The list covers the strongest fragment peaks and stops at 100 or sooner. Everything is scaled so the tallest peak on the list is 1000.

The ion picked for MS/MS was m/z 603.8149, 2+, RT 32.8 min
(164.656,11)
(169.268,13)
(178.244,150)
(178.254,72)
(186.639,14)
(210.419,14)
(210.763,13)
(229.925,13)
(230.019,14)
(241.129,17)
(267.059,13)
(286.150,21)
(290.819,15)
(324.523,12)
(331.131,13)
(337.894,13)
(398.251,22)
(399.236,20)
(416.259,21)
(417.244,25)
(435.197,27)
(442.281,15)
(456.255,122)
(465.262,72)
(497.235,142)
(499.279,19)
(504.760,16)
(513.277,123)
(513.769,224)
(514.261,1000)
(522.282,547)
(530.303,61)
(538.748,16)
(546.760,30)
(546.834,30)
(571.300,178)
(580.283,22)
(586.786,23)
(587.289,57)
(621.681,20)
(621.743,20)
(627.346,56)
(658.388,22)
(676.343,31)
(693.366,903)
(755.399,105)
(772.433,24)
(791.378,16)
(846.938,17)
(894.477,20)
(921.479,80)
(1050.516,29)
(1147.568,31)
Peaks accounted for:
- y4, 580.283
- y5, 693.366
- y7, 921.479
- y8, 1050.516
- b2, 286.150
- b3, 399.236
- b4, 514.261
- b5, 627.346
- b6, 755.399
- b7(2+), 456.255
- b8(2+), 513.277
- y3-17, 435.197
- y5-17, 676.343
- b4-17, 497.235
- b7-17, 894.477
- b8-17(2+), 504.760
- int(LQR), 398.251
Best hit: RELDLQRNY
Chance of being right: 99%
PTMs: none | Precursor error: -0.0 ppm | Intensity explained: 60% | Bonds covered: 8 of 8 | Organism: Homo sapiens | Neutral mass: 1205.615 Da | Order not fixed by the main ion series: none

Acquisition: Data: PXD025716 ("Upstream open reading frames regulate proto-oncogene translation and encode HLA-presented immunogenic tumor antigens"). The sample derives from Homo sapiens. Conditions of this sample: material: CD34-enriched hematopoietic progenitor cells from mobilized blood; clinical group: benign (no hematological malignancy); extract: HLA class I peptides (W6/32 immunoaffinity); method: nano-LC-MS/MS, Orbitrap Fusion Lumos, CID, positive. Undigested sample; no protease applied. Fragmentation technique: CID.